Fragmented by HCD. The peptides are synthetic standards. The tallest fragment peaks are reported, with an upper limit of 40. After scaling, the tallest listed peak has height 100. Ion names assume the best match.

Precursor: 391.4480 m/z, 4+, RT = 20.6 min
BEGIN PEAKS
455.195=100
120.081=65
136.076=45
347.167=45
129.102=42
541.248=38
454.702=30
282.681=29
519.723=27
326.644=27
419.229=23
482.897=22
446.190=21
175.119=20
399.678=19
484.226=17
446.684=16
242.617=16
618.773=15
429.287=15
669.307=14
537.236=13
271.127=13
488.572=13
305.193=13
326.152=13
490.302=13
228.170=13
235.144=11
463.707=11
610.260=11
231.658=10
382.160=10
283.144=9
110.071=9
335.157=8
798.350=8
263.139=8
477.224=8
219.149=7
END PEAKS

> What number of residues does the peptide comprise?
13 residues in total.

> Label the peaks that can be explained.
455.195 is y8-NH3++, 120.081 is Imm-F, 136.076 is Imm-Y, 347.167 is y3, 541.248 is y5, 454.702 is y8-H2O++, 326.644 is y6-NH3++, 175.119 is y1, 399.678 is y7++, 484.226 is y4, 242.617 is y4++, 618.773 is y10++, 669.307 is y6, 537.236 is y9++, 271.127 is y5++, 488.572 is y12+++, 326.152 is y6-H2O++, 490.302 is b4, 228.170 is b2, 235.144 is internal VY-CO, 463.707 is y8++, 610.260 is y10-NH3++, 110.071 is Imm-H, 335.157 is y6++, 798.350 is y7, 263.139 is internal VY

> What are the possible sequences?
VKVYFQEQGHGDR
Match confidence: firm, 99%

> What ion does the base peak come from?
At m/z 455.195 the ion is y8-NH3++, which denotes the last 8 residues (QEQGHGDR), charge 2+ after loss of ammonia.

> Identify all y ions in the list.
y1, y3, y4, y5, y6, y7, y8, y9, y10 and y12.